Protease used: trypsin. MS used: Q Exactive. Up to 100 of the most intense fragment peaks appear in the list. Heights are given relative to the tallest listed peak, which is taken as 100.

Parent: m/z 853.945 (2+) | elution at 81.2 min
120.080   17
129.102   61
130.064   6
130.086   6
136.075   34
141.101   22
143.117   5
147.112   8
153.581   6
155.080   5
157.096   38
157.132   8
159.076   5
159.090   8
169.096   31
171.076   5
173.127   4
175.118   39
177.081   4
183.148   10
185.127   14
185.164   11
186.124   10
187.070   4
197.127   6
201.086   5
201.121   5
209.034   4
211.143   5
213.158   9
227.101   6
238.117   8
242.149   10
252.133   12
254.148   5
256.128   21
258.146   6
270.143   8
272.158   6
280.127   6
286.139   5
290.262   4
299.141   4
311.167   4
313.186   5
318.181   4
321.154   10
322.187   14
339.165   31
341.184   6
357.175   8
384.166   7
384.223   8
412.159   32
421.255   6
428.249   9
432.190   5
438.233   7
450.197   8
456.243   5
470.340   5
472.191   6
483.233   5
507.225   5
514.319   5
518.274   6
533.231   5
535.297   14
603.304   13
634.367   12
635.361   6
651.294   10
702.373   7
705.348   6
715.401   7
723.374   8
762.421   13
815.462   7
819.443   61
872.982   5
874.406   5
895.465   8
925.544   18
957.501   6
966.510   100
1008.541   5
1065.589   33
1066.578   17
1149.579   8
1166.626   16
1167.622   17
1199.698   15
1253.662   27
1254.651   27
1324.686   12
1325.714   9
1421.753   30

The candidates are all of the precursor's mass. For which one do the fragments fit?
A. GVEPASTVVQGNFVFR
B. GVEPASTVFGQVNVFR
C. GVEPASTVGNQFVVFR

Selected: B, GVEPASTVFGQVNVFR. Match counts for b and y ions: 11 for A, 15 for B and 11 for C.

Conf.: 99%
Assigned peaks: 120.080 = immonium F, 129.102 = a2, 141.101 = internal PA-CO, 157.096 = b2, 159.076 = internal AS, 169.096 = internal PA, 173.127 = internal TV-CO, 175.118 = y1, 201.121 = internal TV, 227.101 = internal EP, 238.117 = internal PAS-H2O, 256.128 = internal PAS, 258.146 = a3, 286.139 = b3, 313.186 = internal VNV, 322.187 = y2, 357.175 = internal PAST, 421.255 = y3, 456.243 = internal PASTV, 518.274 = y4-NH3, 535.297 = y4, 634.367 = y5, 702.373 = y13-H2O(2+), 723.374 = b8-H2O, 762.421 = y6, 819.443 = y7, 966.510 = y8, 1065.589 = y9, 1166.626 = y10, 1167.622 = y10 isotope, 1253.662 = y11, 1324.686 = y12, 1421.753 = y13